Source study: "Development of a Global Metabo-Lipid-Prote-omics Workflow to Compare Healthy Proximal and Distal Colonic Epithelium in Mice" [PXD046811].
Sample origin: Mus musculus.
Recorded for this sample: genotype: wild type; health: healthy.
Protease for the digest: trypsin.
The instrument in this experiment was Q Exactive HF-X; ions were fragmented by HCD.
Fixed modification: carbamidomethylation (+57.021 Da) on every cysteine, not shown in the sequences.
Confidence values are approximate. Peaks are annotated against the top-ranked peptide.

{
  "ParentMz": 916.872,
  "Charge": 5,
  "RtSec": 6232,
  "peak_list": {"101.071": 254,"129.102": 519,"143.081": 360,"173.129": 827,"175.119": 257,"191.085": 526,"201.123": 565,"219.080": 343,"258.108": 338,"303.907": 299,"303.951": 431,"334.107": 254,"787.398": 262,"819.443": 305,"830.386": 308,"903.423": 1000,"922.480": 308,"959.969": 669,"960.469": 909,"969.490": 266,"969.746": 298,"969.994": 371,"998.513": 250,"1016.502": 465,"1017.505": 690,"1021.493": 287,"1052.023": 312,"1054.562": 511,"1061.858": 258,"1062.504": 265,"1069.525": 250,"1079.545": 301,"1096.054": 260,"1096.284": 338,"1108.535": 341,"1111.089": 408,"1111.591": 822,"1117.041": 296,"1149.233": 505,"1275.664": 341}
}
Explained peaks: 175.119 is y1, 903.423 is y14 2+, 959.969 is y15 2+, 1016.502 is y16 2+, 1052.023 is y17 2+, 787.398 is y19 3+, 1079.545 is y26 3+, 201.123 is b2, 1054.562 is b18 2+, 1111.089 is b19 2+, 173.129 is a2, 101.071 is Imm-Q, 960.469 is y15 2+ iso1, 1111.591 is b19 2+ iso1
What it could be: {"SIVDYKPSLDLLEQQHQLIQEALIFDNKHTNYTMEHIR": "toss-up, 60%"}